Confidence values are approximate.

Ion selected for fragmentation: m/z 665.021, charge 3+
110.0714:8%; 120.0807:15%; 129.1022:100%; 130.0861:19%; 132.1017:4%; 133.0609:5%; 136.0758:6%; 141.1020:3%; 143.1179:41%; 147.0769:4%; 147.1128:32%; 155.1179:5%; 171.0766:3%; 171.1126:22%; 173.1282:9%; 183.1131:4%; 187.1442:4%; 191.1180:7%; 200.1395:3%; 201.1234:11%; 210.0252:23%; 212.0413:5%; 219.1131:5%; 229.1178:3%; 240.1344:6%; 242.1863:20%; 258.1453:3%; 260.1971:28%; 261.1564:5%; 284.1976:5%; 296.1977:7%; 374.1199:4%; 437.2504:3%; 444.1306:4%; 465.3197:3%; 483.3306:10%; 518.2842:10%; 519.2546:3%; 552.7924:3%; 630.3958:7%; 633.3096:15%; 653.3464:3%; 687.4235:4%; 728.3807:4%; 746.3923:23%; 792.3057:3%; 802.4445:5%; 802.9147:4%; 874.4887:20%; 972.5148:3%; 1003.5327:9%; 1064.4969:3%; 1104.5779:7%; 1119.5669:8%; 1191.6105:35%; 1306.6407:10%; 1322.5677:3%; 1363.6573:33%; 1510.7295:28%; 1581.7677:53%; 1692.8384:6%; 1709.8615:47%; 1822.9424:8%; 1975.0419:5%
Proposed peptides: {"GILKAFGN(deam)STEKLDEELK": "confident, 99%"}
Modifications: deamidation on N8
Theoretical neutral mass: 1992.0415 Da
Matched intensity: 85%
Bond coverage: 16 of 17
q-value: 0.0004
Taxon: Homo sapiens
Observed mass: 1992.041 Da
Residues whose order the peaks leave open: G1-I2
Peak identities:
ion	m/z
y1	147.1128
y2	260.1971
y4	518.2842
y5	633.3096
y6	746.3923
y7	874.4887
y8	1003.5327
y9	1104.5779
y9++	552.7924
y10	1191.6105
y11	1306.6407
y12	1363.6573
y13	1510.7295
y14	1581.7677
y15	1709.8615
y16	1822.9424
b2	171.1126
b3	284.1976
b5	483.3306
b6	630.3958
b7	687.4235
b8	802.4445
b11	1119.5669
b15++	802.9147
y1-H2O	129.1022
y1-NH3	130.0861
y2-H2O	242.1863
y6-H2O	728.3807
y15-NH3	1692.8384
b5-H2O	465.3197
b10-H2O	972.5148
a2	143.1179
int AF-CO	191.1180
int KA	200.1395
int LD-CO	201.1234
int AF	219.1131
int LD	229.1178
int EK-H2O	240.1344
int EK	258.1453
int DEE	374.1199
Imm-F	120.0807

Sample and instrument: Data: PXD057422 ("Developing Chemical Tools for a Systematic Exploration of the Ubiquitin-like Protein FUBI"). Organism of origin: Homo sapiens. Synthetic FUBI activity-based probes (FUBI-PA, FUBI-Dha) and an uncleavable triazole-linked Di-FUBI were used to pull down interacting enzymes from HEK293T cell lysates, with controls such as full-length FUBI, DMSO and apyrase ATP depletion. Sample conditions: strain: HEK293T; material: cell lysate pulldown; extract: neutravidin affinity pulldown. The proteins had been digested by trypsin. MS/MS acquired on Orbitrap Exploris 480. Where isotope peaks gave a fragment's charge, it was converted to its singly charged m/z.